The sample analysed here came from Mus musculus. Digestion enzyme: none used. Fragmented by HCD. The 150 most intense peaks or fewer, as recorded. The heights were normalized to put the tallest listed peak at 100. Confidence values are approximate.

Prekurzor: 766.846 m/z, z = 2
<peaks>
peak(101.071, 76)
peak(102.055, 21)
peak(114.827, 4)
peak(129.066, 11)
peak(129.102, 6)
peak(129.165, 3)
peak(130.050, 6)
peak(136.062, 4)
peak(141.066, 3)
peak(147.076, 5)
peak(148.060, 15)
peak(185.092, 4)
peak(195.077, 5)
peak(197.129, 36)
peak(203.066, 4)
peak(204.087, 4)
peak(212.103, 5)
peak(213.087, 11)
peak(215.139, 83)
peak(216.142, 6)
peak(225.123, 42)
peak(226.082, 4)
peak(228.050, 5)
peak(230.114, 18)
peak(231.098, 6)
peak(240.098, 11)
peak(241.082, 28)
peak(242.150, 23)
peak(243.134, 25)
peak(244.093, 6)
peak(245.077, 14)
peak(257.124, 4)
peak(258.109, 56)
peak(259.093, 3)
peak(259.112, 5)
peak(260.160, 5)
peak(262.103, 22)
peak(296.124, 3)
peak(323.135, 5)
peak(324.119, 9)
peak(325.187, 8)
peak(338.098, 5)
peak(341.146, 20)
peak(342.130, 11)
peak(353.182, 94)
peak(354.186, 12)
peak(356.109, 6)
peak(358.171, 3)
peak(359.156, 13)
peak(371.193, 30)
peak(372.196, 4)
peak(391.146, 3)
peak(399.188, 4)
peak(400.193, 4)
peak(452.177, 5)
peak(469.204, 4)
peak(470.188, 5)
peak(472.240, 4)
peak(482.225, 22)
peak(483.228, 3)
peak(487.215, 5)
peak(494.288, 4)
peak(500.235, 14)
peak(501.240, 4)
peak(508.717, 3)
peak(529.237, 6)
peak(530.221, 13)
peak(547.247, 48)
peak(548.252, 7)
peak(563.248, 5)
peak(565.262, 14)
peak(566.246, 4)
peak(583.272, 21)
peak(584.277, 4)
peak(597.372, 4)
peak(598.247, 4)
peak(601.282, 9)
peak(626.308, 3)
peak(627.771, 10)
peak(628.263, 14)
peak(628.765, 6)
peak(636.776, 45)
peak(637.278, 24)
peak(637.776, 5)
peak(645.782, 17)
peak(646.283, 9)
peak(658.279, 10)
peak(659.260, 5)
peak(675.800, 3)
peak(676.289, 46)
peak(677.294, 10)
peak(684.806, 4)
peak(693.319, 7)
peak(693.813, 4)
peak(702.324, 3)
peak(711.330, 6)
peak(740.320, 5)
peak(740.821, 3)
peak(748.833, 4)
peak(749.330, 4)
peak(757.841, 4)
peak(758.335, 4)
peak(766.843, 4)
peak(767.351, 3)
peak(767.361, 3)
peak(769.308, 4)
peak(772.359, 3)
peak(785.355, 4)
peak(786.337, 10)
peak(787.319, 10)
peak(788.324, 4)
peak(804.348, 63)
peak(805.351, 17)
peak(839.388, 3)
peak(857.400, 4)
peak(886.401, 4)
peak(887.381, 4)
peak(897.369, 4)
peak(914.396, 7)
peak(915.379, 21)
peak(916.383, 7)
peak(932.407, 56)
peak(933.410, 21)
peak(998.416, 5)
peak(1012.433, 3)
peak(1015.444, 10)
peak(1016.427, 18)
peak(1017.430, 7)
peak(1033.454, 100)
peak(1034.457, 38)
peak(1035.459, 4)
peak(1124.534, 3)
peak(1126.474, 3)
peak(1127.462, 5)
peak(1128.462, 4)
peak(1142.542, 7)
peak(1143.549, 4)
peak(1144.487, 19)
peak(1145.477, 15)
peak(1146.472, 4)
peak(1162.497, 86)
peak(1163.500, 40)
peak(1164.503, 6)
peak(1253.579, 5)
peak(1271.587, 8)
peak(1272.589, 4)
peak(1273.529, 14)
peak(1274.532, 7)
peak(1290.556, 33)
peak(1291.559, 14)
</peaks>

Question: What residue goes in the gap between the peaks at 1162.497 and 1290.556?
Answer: Spacing 128.059 -> glutamine (Q), residue mass 128.059.

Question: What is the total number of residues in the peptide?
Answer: Its length is 12 residues.

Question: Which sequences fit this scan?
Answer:
1) ELQETQQERENE	confident

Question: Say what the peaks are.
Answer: Q immonium 101.071 | a1 102.055 | y1-H2O 130.050 | y1 148.060 | int. TQ-H2O 212.103 | int. ET-H2O 213.087 | a2 215.139 | a2 13C 216.142 | b2-H2O 225.123 | int. TQ 230.114 | int. ET 231.098 | int. QE-H2O 240.098 | int. LQ 242.150 | b2 243.134 | y2-H2O 244.093 | y2-NH3 245.077 | int. QQ 257.124 | int. QE 258.109 | int. QE 13C 259.112 | y2 262.103 | int. QET-H2O 341.146 | b3-H2O 353.182 | b3-H2O 13C 354.186 | int. TQQ 358.171 | int. QET 359.156 | b3 371.193 | b3 13C 372.196 | y3 391.146 | int. REN 400.193 | a4 472.240 | b4-H2O 482.225 | b4-H2O 13C 483.228 | int. QETQ 487.215 | b4 500.235 | b4 13C 501.240 | y8-NH3++ 508.717 | y4-H2O 529.237 | y4-NH3 530.221 | y4 547.247 | y4 13C 548.252 | b5-H2O 583.272 | b5-H2O 13C 584.277 | b5 601.282 | y10-H2O++ 636.776 | y10-H2O++ 13C 637.278 | y10-H2O++ 13C2 637.776 | y10++ 645.782 | y10++ 13C 646.283 | y5-H2O 658.279 | y5-NH3 659.260 | y5 676.289 | y5 13C 677.294 | b11-NH3++ 684.806 | b11++ 693.319 | y11++ 702.324 | b6-H2O 711.330 | prec-H2O++ 757.841 | prec-NH3++ 758.335 | prec++ 766.843 | prec++ 13C 767.351 | y6-H2O 786.337 | y6-NH3 787.319 | y6-NH3 13C 788.324 | y6 804.348 | y6 13C 805.351 | b7-H2O 839.388 | b7 857.400 | y7-H2O 914.396 | y7-NH3 915.379 | y7-NH3 13C 916.383 | y7 932.407 | y7 13C 933.410 | y8-H2O 1015.444 | y8-NH3 1016.427 | y8-NH3 13C 1017.430 | y8 1033.454 | y8 13C 1034.457 | y8 13C2 1035.459 | b9-H2O 1124.534 | b9 1142.542 | b9 13C 1143.549 | y9-H2O 1144.487 | y9 1162.497 | y9 13C 1163.500 | y9 13C2 1164.503 | b10-H2O 1253.579 | b10 1271.587 | b10 13C 1272.589 | y10-NH3 1273.529 | y10-NH3 13C 1274.532 | y10 1290.556 | y10 13C 1291.559